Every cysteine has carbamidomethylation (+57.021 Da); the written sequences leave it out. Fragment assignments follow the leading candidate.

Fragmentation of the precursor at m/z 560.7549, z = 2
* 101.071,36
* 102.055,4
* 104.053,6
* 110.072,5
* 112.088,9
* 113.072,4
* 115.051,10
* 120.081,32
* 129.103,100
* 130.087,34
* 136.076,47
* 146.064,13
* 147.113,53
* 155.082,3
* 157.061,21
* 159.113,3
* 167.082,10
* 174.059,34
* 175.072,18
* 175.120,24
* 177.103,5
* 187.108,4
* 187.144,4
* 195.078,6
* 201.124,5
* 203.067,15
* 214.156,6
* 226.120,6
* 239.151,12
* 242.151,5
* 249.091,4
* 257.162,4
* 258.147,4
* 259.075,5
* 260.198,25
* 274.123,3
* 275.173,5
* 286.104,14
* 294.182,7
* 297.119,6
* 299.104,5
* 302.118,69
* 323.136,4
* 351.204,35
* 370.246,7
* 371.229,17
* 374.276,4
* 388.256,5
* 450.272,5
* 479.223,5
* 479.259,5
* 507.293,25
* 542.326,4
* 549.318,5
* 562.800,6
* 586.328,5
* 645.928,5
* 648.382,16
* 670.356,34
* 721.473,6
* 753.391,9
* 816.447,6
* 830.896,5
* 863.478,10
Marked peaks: y1+ 147.11, y2+ 294.18, y3+ 351.20, y4+ 450.27, y5+ 507.29, y6+ 670.36, b2+ 203.07, y1-H2O+ 129.10, y1-NH3+ 130.09, y7-CH4SO+ 753.39, b3-H2O+ 286.10, a2+ 175.07, immonium M 104.05, immonium F 120.08, immonium Y 136.08
Proposed peptides:
1. SDTM(+15.99)YGVGFK	99%
Modifications: oxidation on M4; Elemental formula: C49H73N11O17S; Calculated mass: 1119.4907 Da; Precursor error: +4.1 ppm; Explained intensity: 48%; Backbone bonds with an ion: 7 of 9; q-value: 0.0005; Precursor neutral mass: 1119.495 Da; Order taken from the database: S1-D2, T3-M4

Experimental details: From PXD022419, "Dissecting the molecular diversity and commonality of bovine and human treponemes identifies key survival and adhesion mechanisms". Recorded for this sample: material: cell pellet. For digestion, trypsin was used. Source instrument: Q Exactive.